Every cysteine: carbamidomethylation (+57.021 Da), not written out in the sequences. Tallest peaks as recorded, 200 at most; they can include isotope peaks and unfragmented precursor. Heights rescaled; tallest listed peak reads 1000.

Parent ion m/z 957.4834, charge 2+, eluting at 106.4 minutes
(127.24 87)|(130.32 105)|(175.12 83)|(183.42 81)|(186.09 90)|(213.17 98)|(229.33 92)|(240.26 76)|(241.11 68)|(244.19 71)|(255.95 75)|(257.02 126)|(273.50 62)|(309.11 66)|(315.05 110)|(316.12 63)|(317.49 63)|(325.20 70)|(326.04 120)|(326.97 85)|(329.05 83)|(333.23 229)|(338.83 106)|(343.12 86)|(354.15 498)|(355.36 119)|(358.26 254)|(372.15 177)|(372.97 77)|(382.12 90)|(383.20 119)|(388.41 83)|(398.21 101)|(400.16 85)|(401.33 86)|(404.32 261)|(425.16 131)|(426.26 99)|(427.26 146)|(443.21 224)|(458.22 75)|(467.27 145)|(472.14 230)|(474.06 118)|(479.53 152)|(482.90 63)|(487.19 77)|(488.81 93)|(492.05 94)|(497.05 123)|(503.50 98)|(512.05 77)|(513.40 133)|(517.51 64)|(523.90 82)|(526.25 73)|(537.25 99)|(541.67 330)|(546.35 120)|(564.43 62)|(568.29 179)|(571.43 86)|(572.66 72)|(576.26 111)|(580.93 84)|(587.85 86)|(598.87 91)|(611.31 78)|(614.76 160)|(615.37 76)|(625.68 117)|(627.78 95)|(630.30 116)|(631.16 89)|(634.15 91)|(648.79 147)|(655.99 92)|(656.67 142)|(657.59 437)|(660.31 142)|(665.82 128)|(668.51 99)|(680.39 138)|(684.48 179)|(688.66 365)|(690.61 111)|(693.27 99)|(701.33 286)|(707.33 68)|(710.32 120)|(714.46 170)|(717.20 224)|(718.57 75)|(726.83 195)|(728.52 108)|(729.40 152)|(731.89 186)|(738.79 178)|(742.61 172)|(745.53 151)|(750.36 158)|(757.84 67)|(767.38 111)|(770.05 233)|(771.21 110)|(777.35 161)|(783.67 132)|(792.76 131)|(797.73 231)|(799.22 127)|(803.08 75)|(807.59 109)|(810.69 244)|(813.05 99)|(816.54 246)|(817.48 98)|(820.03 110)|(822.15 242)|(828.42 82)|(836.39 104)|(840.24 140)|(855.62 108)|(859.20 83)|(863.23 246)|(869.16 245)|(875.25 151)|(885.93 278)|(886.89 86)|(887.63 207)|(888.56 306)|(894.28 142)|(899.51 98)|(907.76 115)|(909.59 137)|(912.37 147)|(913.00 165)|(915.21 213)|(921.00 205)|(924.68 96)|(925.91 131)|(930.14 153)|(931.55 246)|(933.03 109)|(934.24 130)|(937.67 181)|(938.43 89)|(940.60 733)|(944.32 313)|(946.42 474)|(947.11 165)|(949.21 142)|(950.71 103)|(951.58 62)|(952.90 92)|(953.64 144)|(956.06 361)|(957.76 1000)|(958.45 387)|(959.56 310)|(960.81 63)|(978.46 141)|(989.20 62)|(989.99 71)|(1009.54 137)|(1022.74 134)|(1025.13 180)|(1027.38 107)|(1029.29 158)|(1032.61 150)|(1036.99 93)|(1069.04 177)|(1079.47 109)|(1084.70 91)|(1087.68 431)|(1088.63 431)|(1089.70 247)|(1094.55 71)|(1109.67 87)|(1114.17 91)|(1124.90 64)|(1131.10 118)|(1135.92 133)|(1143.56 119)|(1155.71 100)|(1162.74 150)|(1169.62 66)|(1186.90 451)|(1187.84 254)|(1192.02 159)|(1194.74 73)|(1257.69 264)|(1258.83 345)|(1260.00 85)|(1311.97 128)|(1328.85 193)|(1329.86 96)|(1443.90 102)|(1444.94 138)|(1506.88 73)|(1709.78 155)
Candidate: GGAADVDAAVEAAADLLAASR (almost certain, 99%)
Elemental formula: C79H132N24O31 | Error: +1.7 ppm | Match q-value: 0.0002 | Organism: Methylorubrum extorquens | Observed mass: 1912.952 Da
Annotation: 175.12 -> y1+ +R | 333.23 -> y3+ +AS | 404.32 -> y4+ +A | 517.51 -> y5+ +L | 630.30 -> y6+ +L | 745.53 -> y7+ +D | 816.54 -> y8+ +A | 887.63 -> y9+ +A | 1087.68 -> y11+ +EA | 1186.90 -> y12+ +V | 1257.69 -> y13+ +A | 1328.85 -> y14+ +A | 1443.90 -> y15+ +D | 186.09 -> b3+ +GGA | 257.02 -> b4+ +A | 372.15 -> b5+ +D | 657.59 -> b8+ +VDA | 1169.62 -> b14+ | 354.15 -> b5-H2O+ | 568.29 -> b7-H2O+ | 710.32 -> b9-H2O+ | 1009.54 -> b12-H2O+ | 728.52 -> b9+ or y7-NH3+ | 817.48 -> y8+ 13C | 1187.84 -> y12+ 13C | 1329.86 -> y14+ 13C

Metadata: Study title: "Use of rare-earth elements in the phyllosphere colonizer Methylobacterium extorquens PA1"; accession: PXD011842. The sample was obtained from Methylorubrum extorquens PA1. Protease for the digest: trypsin. Acquisition: HCD on Orbitrap Fusion. Fragment masses are of low resolution, good to about 0.5 m/z.